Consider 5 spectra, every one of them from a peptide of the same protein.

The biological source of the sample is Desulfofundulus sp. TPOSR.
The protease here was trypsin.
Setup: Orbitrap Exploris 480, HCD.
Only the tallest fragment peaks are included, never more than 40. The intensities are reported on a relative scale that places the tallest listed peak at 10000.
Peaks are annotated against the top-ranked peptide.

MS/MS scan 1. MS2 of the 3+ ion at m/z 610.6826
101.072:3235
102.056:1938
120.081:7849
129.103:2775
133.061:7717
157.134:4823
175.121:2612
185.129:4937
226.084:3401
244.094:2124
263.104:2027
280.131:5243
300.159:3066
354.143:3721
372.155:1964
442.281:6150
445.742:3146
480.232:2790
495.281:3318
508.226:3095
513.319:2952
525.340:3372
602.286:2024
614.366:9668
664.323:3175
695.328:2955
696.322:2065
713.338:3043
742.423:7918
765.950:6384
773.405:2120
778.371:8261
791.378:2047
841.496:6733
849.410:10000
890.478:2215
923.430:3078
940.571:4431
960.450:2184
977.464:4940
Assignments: 175.121 is y1, 442.281 is y4, 513.319 is y5, 614.366 is y6, 742.423 is y7, 841.496 is y8, 940.571 is y9, 765.950 is y14(2+), 185.129 is b2, 300.159 is b3, 890.478 is b8, 445.742 is b8(2+), 495.281 is b9(2+), 773.405 is b7-H2O, 157.134 is a2, 101.072 is Q immonium, 102.056 is E immonium
Likeliest peptide: LADPEKHVVVQTAPAVR (prob. 99%)

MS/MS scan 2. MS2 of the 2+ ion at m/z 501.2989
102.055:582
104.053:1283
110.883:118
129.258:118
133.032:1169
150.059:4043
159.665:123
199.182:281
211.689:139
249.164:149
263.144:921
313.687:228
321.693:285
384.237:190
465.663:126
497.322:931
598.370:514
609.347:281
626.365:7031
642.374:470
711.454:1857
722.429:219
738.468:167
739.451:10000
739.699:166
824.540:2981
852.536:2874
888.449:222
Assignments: 150.059 is y1, 263.144 is y2, 384.237 is b3, 497.322 is b4, 249.164 is b4(2+), 626.365 is b5, 313.687 is b5(2+), 739.451 is b6, 852.536 is b7, 722.429 is b6-NH3, 598.370 is a5, 711.454 is a6, 824.540 is a7, 102.055 is E immonium, 104.053 is M immonium
Likeliest peptide: RLNLELLM (prob. 99%)

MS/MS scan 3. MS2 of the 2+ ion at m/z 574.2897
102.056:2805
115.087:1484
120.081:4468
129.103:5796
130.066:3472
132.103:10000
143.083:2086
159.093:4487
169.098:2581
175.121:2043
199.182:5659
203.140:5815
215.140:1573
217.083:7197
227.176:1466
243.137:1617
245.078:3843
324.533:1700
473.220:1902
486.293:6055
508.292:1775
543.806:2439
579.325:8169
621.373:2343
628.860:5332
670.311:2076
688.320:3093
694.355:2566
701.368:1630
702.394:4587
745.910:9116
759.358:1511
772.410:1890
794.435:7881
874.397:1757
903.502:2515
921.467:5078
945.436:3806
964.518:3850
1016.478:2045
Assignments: 132.103 is y1, 203.140 is y2, 903.502 is y8, 245.078 is b2, 688.320 is b6, 874.397 is b7, 945.436 is b8, 473.220 is b8(2+), 1016.478 is b9, 670.311 is b6-H2O, 217.083 is a2, 102.056 is E immonium, 159.093 is W immonium
Likeliest peptide: DETDKVWAAL (prob. 99%)

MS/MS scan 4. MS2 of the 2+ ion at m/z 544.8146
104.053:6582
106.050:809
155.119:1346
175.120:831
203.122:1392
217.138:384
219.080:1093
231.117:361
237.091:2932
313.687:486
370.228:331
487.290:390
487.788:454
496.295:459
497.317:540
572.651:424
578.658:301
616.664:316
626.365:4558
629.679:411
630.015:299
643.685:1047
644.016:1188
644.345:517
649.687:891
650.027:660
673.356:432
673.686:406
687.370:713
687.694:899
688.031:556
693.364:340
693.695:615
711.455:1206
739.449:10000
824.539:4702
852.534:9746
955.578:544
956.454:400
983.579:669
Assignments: 106.050 is y1, 237.091 is y2, 497.317 is b4, 626.365 is b5, 313.687 is b5(2+), 739.449 is b6, 370.228 is b6(2+), 852.534 is b7, 983.579 is b8, 219.080 is y2-H2O, 711.455 is a6, 824.539 is a7, 955.578 is a8, 104.053 is M immonium
Likeliest peptide: RLNLELLMS (prob. 98%)

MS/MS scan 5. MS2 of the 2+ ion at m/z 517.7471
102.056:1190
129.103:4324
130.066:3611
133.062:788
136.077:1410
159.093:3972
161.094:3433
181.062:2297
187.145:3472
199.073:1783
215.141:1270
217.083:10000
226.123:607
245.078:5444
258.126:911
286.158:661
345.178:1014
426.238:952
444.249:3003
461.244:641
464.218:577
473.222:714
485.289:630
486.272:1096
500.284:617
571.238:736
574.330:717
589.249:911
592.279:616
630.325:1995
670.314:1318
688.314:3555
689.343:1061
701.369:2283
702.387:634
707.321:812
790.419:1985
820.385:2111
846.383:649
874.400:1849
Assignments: 161.094 is y2, 574.330 is y5, 345.178 is y6(2+), 790.419 is y7, 245.078 is b2, 589.249 is b5, 688.314 is b6, 874.400 is b7, 473.222 is b8(2+), 571.238 is b5-H2O, 670.314 is b6-H2O, 464.218 is b8-H2O(2+), 217.083 is a2, 258.126 is WA internal, 286.158 is VW internal, 444.249 is TDKV internal, 485.289 is KVWA internal, 102.056 is E immonium, 159.093 is W immonium
Likeliest peptide: DETDKVWAA (prob. 99%)

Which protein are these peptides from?
NAD(P)-dependent iron-only hydrogenase catalytic subunit (SAMN02745219_01250, A0A1M6EME0, Desulfofundulus thermosubterraneus).

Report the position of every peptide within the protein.
RLNLELLM (86-93), RLNLELLMS (86-94), DETDKVWAA (210-218), DETDKVWAAL (210-219), LADPEKHVVVQTAPAVR (219-235).

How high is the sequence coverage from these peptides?
The protein has 574 residues and they cover 35 of them (6%).